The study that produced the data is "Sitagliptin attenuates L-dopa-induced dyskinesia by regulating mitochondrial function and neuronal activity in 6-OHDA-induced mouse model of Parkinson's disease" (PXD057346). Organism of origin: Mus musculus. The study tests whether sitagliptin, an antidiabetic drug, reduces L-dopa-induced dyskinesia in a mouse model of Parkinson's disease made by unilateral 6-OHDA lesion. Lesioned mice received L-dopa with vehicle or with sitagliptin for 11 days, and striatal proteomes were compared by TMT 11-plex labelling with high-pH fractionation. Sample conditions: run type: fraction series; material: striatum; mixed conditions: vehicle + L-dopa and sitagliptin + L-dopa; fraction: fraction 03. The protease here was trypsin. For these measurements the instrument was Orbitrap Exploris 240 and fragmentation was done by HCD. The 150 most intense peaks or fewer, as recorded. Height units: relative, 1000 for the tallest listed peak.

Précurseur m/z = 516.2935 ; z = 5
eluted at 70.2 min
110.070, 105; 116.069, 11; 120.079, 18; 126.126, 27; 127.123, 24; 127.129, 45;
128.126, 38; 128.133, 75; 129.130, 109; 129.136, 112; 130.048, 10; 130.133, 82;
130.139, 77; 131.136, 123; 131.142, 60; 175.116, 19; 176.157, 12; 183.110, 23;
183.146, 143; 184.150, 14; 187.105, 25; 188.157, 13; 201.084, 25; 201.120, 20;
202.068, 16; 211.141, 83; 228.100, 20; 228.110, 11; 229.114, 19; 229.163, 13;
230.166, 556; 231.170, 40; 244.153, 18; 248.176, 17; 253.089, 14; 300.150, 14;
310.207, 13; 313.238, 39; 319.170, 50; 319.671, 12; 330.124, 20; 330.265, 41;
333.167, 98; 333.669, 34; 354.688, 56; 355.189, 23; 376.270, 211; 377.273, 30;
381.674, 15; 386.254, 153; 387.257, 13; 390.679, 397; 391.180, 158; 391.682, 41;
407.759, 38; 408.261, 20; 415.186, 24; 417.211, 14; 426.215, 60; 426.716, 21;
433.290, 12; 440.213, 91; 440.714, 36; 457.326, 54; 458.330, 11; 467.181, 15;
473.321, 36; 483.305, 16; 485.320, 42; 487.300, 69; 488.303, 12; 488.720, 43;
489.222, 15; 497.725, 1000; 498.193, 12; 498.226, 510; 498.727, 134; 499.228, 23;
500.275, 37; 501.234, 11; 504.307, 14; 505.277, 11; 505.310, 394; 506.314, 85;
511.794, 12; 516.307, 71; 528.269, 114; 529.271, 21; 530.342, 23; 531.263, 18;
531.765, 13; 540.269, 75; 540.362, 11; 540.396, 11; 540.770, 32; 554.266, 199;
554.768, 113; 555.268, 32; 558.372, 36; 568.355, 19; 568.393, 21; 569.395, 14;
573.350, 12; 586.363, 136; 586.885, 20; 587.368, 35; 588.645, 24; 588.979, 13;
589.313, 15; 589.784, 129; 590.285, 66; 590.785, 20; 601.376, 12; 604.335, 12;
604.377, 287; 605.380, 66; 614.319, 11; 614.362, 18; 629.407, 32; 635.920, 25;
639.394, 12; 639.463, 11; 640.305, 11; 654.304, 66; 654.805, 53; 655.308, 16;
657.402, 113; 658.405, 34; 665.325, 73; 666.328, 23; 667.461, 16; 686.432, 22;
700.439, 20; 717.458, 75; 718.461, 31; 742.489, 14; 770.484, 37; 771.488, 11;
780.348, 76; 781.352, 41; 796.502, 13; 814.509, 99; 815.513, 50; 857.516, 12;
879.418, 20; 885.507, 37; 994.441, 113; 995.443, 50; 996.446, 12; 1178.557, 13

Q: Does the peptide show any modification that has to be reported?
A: Yes - acetylation on the N-terminus, a TMT 6/10/11-plex tag on K13 and a TMT 6/10/11-plex tag on K18.

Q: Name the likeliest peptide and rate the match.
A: (ac)-SRELHDVDLAEVK(tmt)PLVEK(tmt), probability 0.99

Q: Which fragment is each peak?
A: immonium H at 110.070, tag reporter at 126.126, tag reporter at 127.123, tag reporter at 127.129, tag reporter at 128.126, tag reporter at 128.133, tag reporter at 129.130, tag reporter at 129.136, tag reporter at 130.133, tag reporter at 130.139, tag reporter at 131.136, tag reporter at 131.142, int PL-CO at 183.146, int PL-CO isotope at 184.150, int AE at 201.084, int DL-CO at 201.120, int PL at 211.141, int DL at 229.114, cleaved tag at 230.166, cleaved tag isotope at 231.170, y2-H2O²⁺ at 244.153, int HD at 253.089, int DLA at 300.150, int PLV at 310.207, int DVD at 330.124, b5²⁺ at 333.167, b5²⁺ isotope at 333.669, y1 at 376.270, y1 isotope at 377.273, b6-H2O²⁺ at 381.674, b6²⁺ at 390.679, b6²⁺ isotope at 391.180, b6²⁺ 2nd isotope at 391.682, y5²⁺ at 407.759, y5²⁺ isotope at 408.261, b3 at 415.186, b7²⁺ at 440.213, b7²⁺ isotope at 440.714, int VK(tmt) at 457.326, int VK(tmt) isotope at 458.330, int HDVD at 467.181, y2-H2O at 487.300, y2-H2O isotope at 488.303, b8-H2O²⁺ at 488.720, b8-H2O²⁺ isotope at 489.222, b8²⁺ at 497.725, b8²⁺ isotope at 498.226, b8²⁺ 2nd isotope at 498.727, b8²⁺ 3rd isotope at 499.228, a4 at 500.275, y2 at 505.310, y2 isotope at 506.314, b4 at 528.269, b4 isotope at 529.271, b9²⁺ at 554.266, b9²⁺ isotope at 554.768, b9²⁺ 2nd isotope at 555.268, int K(tmt)PL at 568.393, int K(tmt)PL isotope at 569.395, y3-H2O at 586.363, y3-H2O isotope at 587.368, b13³⁺ at 588.645, b13³⁺ isotope at 588.979, b13³⁺ 2nd isotope at 589.313, b10²⁺ at 589.784, b10²⁺ isotope at 590.285, b10²⁺ 2nd isotope at 590.785, y3 at 604.377, y3 isotope at 605.380, y7²⁺ at 635.920, b11²⁺ at 654.304, b11²⁺ isotope at 654.805, b11²⁺ 2nd isotope at 655.308, int AEVK(tmt) at 657.402, int AEVK(tmt) isotope at 658.405, b5 at 665.325, b5 isotope at 666.328, int VK(tmt)PL at 667.461, y8²⁺ at 700.439, y4 at 717.458, y4 isotope at 718.461, b6 at 780.348, b6 isotope at 781.352, y5-H2O at 796.502, y5 at 814.509, y5 isotope at 815.513, b7 at 879.418, b8 at 994.441, b8 isotope at 995.443, b8 2nd isotope at 996.446, b10 at 1178.557

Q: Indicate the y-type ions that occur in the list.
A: y1, y2, y3, y4, y5, y7 and y8.